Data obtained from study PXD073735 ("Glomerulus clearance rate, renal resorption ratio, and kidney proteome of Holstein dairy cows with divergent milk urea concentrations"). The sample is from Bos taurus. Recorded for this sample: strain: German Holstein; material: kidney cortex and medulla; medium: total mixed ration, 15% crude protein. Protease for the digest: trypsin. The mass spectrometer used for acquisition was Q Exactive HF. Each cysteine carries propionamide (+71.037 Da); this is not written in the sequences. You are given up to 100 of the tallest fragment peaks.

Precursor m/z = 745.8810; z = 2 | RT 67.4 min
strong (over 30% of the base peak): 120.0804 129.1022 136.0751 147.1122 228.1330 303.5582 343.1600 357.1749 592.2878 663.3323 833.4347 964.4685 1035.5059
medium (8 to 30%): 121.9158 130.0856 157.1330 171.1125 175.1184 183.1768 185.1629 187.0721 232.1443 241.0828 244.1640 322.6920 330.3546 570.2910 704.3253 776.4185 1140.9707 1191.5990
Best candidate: ADIGVAMGIAGSDVSK (secure)
PTMs: none | Molecular formula: C62H107N17O23S | Theoretical neutral mass: 1489.7446 Da | Precursor error: +1.9 ppm | Share of listed intensity explained: 60% | Bond coverage: 10 of 15 | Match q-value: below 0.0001 | Measured neutral mass: 1489.747 Da | Residues whose order the peaks leave open: A1-D2, G11-S15
Ions assigned: 147.11 y1+, 592.29 y6+, 663.33 y7+, 776.42 y8+, 833.43 y9+, 964.47 y10+, 1035.51 y11+, 1191.60 y13+, 187.07 b2+, 357.17 b4+, 129.10 y1-H2O+, 130.09 y1-NH3+, 171.11 IG internal, 228.13 GVA internal